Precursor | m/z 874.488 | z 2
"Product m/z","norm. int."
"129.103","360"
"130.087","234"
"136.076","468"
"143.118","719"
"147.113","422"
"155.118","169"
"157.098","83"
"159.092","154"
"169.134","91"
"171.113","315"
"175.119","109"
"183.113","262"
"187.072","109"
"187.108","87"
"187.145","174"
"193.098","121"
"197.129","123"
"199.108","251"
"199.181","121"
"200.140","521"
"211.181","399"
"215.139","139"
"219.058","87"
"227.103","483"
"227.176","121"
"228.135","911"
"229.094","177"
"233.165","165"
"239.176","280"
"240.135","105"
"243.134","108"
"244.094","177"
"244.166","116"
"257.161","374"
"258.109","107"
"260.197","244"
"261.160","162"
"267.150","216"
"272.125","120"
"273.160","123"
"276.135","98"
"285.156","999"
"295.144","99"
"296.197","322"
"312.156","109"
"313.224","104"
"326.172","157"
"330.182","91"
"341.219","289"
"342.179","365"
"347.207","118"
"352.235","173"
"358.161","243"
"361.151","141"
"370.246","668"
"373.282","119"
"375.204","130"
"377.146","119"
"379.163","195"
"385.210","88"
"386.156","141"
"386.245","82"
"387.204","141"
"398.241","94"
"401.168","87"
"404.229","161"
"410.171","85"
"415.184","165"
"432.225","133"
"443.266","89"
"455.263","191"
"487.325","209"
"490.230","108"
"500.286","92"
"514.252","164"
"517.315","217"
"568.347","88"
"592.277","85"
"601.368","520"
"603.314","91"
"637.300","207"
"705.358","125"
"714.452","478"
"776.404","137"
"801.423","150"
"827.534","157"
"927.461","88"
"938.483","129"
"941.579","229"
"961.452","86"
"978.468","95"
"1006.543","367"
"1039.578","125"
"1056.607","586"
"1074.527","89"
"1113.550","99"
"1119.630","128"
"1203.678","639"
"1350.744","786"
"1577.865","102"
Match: GIGGIFFDNLLNNIIK (almost certain, 99%)
Elemental formula: C82H130N20O22
Matched intensity: 51%
Cleavages seen: 14 of 15
Protein: coproporphyrinogen oxidase (PF3D7_1142400, Q8IHU1)
Protein's organism: Plasmodium falciparum
Observed mass: 1746.961 Da
Residues whose order the peaks leave open: G1-I2
Ion assignments:
y1-H2O 129.103
y1-NH3 130.087
a2 143.118
y1 147.113
b2 171.113
a3 200.140
b3 228.135
a4 257.161
y2 260.197
b4 285.156
NLL internal 341.219
LNN internal 342.179
a5 370.246
y3 373.282
GGIF internal 375.204
FDN internal 377.146
b5 398.241
FFD internal 410.171
NLLN internal 455.263
y4 487.325
FDNL internal 490.230
y5 601.368
y6 714.452
y7 827.534
y8 941.579
y9-NH3 1039.578
y9 1056.607
y10 1203.678
y11 1350.744
y14 1577.865

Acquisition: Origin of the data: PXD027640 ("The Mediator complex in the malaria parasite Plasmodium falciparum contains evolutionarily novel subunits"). The sample was prepared from Plasmodium falciparum 3D7. Co-immunoprecipitation of HA-tagged PfMed31 from P. falciparum 3D7 parasites; bound proteins analysed by LC-MS/MS on a Q Exactive. Experimental condition: strain: 3D7; genotype: PfMed31 HA-tagged; treatment: bait: PfMed31-HA. Peptides were produced with trypsin as the protease. MS used: Q Exactive.